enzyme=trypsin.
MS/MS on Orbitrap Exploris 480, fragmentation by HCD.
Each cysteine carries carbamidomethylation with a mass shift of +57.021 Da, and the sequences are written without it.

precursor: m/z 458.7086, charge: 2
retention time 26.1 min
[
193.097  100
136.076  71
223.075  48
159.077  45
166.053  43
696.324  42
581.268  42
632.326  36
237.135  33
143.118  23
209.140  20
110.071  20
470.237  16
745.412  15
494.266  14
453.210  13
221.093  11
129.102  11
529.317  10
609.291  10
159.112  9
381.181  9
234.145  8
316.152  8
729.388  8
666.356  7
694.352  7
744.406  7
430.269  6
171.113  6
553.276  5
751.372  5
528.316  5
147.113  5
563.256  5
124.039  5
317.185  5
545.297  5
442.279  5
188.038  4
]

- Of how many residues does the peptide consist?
  The peptide has 8 residues.

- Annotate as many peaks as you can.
  147.113 -> y1 +K; 234.145 -> y2 +S; 381.181 -> y3 +M[+15.9949]; 494.266 -> y4 +L; 609.291 -> y5 +D; 696.324 -> y6 +S; 221.093 -> b2 +GY; 129.102 -> y1-H2O; 430.269 -> y4-CH4SO; 545.297 -> y5-CH4SO; 632.326 -> y6-CH4SO; 193.097 -> a2; 316.152 -> internal SDL; 136.076 -> imm Y

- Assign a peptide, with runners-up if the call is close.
  GYSDLM[+15.9949]SK
P(correct): 0.99

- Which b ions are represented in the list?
  b2.

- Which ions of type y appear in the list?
  y1, y2, y3, y4, y5 and y6.